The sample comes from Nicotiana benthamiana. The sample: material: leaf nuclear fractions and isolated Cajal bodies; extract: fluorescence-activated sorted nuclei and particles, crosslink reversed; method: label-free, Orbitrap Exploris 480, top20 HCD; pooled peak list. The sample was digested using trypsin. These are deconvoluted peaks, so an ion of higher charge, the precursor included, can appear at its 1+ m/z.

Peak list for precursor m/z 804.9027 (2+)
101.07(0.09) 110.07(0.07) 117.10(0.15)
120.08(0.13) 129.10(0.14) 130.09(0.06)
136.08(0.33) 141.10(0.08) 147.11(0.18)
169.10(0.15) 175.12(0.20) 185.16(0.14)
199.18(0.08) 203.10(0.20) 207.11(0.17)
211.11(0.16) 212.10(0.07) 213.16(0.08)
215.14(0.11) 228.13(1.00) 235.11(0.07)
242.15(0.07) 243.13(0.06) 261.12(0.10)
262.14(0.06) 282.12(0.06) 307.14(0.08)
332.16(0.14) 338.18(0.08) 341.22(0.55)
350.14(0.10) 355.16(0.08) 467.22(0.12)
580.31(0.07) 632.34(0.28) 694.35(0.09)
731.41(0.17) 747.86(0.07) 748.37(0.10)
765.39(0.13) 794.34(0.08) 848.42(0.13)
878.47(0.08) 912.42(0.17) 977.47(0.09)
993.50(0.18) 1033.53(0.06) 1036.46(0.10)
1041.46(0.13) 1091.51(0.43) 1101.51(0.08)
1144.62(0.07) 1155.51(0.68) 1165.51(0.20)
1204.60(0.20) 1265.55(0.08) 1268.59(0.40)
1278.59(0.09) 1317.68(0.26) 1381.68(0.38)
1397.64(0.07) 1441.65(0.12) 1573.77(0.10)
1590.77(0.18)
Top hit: VQLINEM(ox)ANIEYR
Certainty: almost certain
PTMs: oxidation on M7
Theoretical neutral mass: 1607.7977 Da
Mass error: -4.3 ppm
Backbone bonds with an ion: 11 of 12
Measured neutral mass: 1607.791 Da
Assignments:
mz,ion
101.07,immonium Q
136.08,immonium Y
175.12,y1
211.11,b2-17
215.14,internal IE-28
228.13,b2
242.15,internal QL
243.13,internal IE
338.18,y2
341.22,b3
467.22,y3
580.31,y4
694.35,y5
765.39,y6
848.42,y7-64
912.42,y7
977.47,y8-64
1041.46,y8
1091.51,y9-64
1155.51,y9
1204.60,y10-64
1268.59,y10
1317.68,y11-64
1381.68,y11